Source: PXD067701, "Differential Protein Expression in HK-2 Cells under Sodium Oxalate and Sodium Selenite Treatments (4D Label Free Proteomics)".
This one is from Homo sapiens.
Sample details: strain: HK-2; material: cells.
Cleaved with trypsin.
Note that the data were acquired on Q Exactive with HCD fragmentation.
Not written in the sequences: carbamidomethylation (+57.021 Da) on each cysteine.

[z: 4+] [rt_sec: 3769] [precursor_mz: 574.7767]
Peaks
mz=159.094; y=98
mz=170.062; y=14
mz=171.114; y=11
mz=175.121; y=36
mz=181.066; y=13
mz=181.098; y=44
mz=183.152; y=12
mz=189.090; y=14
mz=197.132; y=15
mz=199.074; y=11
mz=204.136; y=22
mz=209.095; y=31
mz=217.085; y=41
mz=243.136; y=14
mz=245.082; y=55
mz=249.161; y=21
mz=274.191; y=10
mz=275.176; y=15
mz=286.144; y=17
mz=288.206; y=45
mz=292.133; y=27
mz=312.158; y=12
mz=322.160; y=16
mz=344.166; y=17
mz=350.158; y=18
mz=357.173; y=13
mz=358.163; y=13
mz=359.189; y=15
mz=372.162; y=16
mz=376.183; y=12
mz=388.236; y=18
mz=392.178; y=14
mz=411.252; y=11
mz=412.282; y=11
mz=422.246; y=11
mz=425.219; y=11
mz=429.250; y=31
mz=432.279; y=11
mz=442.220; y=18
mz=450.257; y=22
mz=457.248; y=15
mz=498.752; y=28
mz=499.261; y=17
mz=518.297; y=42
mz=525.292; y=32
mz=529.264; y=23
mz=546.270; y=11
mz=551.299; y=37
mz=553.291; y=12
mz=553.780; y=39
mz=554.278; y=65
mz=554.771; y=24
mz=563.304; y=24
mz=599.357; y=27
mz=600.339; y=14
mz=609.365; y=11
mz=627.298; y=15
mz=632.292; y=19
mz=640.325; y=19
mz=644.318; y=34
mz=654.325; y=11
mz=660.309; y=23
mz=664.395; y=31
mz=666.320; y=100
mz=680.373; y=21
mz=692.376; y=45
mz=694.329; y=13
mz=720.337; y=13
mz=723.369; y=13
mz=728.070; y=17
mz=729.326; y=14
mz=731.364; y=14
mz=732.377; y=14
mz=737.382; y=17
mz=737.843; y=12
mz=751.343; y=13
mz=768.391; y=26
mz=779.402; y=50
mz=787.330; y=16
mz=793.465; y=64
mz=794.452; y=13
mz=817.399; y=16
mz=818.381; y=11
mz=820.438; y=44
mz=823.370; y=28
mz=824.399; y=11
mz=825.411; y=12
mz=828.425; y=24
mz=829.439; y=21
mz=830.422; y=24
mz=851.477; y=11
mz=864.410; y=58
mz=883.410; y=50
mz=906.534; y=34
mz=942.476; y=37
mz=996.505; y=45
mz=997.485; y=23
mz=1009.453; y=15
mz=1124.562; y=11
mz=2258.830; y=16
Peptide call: DKDGLMYWYQLDQDHNVR (0.99)
Chemical formula: C101H146N28O32S | Monoisotopic mass: 2295.0379 Da | Intensity explained: 27% | Backbone bonds with an ion: 13 of 17 | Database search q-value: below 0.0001 | From protein: Remodeling and spacing factor 1 (RSF1, Q96T23) | Species: Homo sapiens
Annotated peaks: 159.094: Imm-W, 554.278: y_9-NH3++, 883.410: y_7, 996.505: y_8, 553.780: y_9-H2O++, 175.121: y_1, 644.318: y_10++, 525.292: y_4, 823.370: b_7, 498.752: y_8++, 768.391: y_6, 660.309: b_6, 529.264: b_5, 640.325: y_5, 388.236: y_3, 286.144: int(DGL), 1009.453: b_8, 376.183: y_6-NH3++, 1124.562: y_9, 546.270: y_12+++, 274.191: y_2